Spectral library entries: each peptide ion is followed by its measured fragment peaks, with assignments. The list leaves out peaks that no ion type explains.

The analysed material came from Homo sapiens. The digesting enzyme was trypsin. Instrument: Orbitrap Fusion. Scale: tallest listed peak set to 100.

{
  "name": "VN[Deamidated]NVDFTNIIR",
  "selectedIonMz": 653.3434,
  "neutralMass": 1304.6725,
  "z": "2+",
  "mass": [120.081, 175.121, 199.182, 202.085, 215.105, 227.177, 230.080, 288.205, 301.153, 311.138, 329.148, 515.333, 616.382, 763.452, 878.479, 977.547, 1091.596, 1206.609],
  "abundance": [10, 29, 47, 7, 12, 17, 61, 13, 10, 8, 19, 16, 26, 71, 100, 42, 9, 18],
  "ann": ["Imm-F", "y1", "int. II-CO", "int. N[Deamidated]N-CO", "b2", "int. II", "int. N[Deamidated]N", "y2", "a3", "b3-H2O", "b3", "y4", "y5", "y6", "y7", "y8", "y9", "y10"]
}
Assignment confidence: near certain